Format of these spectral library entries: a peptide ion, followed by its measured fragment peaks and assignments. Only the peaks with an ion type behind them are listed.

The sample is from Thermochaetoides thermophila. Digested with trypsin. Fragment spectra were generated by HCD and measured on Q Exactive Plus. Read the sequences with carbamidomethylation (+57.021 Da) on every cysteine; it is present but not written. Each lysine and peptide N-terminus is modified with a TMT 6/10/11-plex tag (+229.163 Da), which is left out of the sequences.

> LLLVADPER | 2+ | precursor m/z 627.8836
158.092 2 y1-NH3
175.119 22 y1
227.102 3 internal PE
230.169 18 intact tag
315.258 6 a1
343.253 15 b1
383.202 3 y3-H2O
384.186 9 y3-NH3
401.213 100 y3
456.337 14 b2
569.421 14 b3
668.489 12 b4
686.346 3 y6
739.526 7 b5
799.434 5 y7
854.553 78 b6
912.513 9 y8
1080.644 3 b8
Confidence: confident, 99%

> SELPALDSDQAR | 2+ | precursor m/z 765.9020
158.092 7 y1-NH3
169.097 6 internal PA
175.119 37 y1
229.129 6 y2-NH3
230.169 61 intact tag
246.155 8 y2
317.202 21 b1
374.213 59 y3
397.208 8 internal PALD
418.249 10 a2
428.233 6 b2-H2O
446.244 77 b2
531.332 20 a3
559.328 65 b3
576.272 73 y5
656.378 7 b4
691.304 6 y6
699.422 6 a5
727.417 26 b5
756.896 15 precursor-H2O^2
840.508 16 b6
875.423 7 y8
955.530 54 b7
972.472 100 y9
1085.555 27 y10
1157.585 38 b9
1214.604 16 y11
1285.646 7 b10
Confidence: confident, 99%